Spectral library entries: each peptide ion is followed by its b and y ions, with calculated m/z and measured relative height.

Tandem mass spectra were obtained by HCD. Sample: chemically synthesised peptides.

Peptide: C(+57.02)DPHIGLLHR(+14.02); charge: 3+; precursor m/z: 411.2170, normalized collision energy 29
163.6004	14	y2++
189.1346	35	y1
220.1424	10	y3++
255.5919	6	b4++
276.0649	21	b2
276.6844	1	y4++
305.1952	9	y5++
326.1935	50	y2
340.6447	9	b6++
361.7372	10	y6++
373.1176	1	b3
430.2667	54	y7++
439.2776	35	y3
478.7931	55	y8++
510.1765	24	b4
536.3065	2	y9++
552.3616	12	y4
609.3831	100	y5
623.2606	1	b5
680.2820	7	b6
722.4672	59	y6
793.3661	4	b7
859.5261	6	y7

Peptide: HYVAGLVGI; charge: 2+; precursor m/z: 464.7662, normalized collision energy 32
132.1019	51	y1
189.1234	81	y2
288.1918	6	y3
301.1295	38	b2
400.1979	19	b3
471.2350	11	b4
528.2565	44	b5
641.3406	100	b6
740.4090	16	b7
797.4304	8	b8

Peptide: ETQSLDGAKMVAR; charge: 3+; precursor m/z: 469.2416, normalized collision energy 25
175.1190	2	y1
231.0975	3	b2
246.1561	2	y2
302.6836	2	y5++
345.2245	3	y3
366.7129	21	y7++
424.2263	30	y8++
476.2650	8	y4
480.7684	24	y9++
524.2844	100	y10++
588.3137	27	y11++
604.3599	3	y5
638.8375	4	y12++
847.4454	3	y8

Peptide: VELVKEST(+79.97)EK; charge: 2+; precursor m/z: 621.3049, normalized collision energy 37
147.1128	23	y1
229.1183	100	b2
276.1554	9	y2
342.2024	44	b3
393.2238	3	b7++
441.2708	4	b4
673.2440	3	y5
698.4083	9	b6
801.3390	8	y6
900.4074	5	y7
1013.4915	3	y8

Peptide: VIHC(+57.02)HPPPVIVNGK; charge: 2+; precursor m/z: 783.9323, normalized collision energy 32
147.1128	24	y1
204.1343	35	y2
318.1772	27	y3
350.2187	40	b3
417.2456	11	y4
469.7369	12	b8++
510.2493	23	b4
519.2711	37	b9++
575.8131	16	b10++
647.3082	47	b5
677.8561	9	y12++
823.5036	25	y8
920.5564	100	y9
1037.5349	26	b9
1057.6152	18	y10
1217.6460	9	y11
1249.6874	16	b11

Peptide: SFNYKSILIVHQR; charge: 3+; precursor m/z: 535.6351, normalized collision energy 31
175.1190	16	y1
220.6219	24	y3++
235.1077	23	b2
270.1561	23	y4++
303.1775	22	y2
326.6981	12	y5++
349.1506	10	b3
383.2401	10	y6++
420.7162	2	b7++
440.2365	87	y3
477.2582	2	b8++
483.2982	8	y8++
512.2140	8	b4
539.3049	100	y4
547.3456	27	y9++
628.8773	16	y10++
640.3090	5	b5
651.8639	1	b11++
652.3889	56	y5
685.8988	39	y11++
727.3409	10	b6
759.4330	3	y12++
765.4730	26	y6
840.4250	18	b7
878.5571	6	y7
953.5091	25	b8
965.5891	19	y8
1066.5931	8	b9
1093.6841	2	y9
1165.6616	2	b10